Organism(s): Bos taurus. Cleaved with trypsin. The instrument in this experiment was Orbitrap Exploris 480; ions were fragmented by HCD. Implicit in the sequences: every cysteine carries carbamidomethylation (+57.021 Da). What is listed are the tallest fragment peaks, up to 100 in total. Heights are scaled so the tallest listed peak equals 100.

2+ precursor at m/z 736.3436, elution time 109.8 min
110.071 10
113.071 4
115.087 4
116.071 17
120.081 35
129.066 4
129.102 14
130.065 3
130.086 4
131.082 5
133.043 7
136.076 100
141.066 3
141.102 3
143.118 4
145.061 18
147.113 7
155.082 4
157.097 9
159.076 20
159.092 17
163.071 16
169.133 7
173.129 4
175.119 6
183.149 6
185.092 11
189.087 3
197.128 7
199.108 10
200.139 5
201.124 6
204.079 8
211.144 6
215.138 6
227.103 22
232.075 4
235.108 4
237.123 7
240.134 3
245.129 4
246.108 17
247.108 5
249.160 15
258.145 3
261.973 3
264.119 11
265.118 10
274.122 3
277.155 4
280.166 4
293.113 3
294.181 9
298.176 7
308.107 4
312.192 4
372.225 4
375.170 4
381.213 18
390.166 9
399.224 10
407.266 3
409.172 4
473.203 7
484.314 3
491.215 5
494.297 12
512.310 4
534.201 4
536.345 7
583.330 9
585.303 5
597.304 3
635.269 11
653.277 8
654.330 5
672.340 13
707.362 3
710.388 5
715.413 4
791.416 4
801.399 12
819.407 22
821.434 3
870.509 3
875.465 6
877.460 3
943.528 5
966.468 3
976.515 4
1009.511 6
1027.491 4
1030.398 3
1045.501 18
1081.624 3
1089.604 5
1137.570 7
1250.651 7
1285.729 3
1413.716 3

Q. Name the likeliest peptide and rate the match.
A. {"SPLTICFPEYTGS": "near certain"}

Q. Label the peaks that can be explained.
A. 163.071 y2; 264.119 y3; 653.277 y6; 185.092 b2; 298.176 b3; 399.224 b4; 512.310 b5; 672.340 b6; 819.407 b7; 1045.501 b9; 145.061 y2-H2O; 246.108 y3-H2O; 409.172 y4-H2O; 635.269 y6-H2O; 280.166 b3-H2O; 381.213 b4-H2O; 494.297 b5-H2O; 654.330 b6-H2O; 801.399 b7-H2O; 1027.491 b9-H2O; 157.097 a2; 484.314 a5; 791.416 a7; 131.082 internal TG-CO; 141.066 internal TG-H2O; 159.076 internal TG; 183.149 internal PL-CO; 197.128 internal LT-H2O; 199.108 internal PE-CO; 211.144 internal PL; 215.138 internal LT; 227.103 internal PE; 237.123 internal YT-CO; 245.129 internal FP; 247.108 internal YT-H2O; 265.118 internal YT; 274.122 internal IC; 293.113 internal EY; 294.181 internal PLT-H2O; 308.107 internal CF; 312.192 internal PLT; 375.170 internal TIC; 390.166 internal PEY; 491.215 internal PEYT; 534.201 internal CFPE; 585.303 internal PLTIC; 120.081 imm. F; 133.043 imm. C(cam); 136.076 imm. Y

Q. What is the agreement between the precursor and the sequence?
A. That is an error of +1.7 ppm, since the calculated m/z is 736.3423.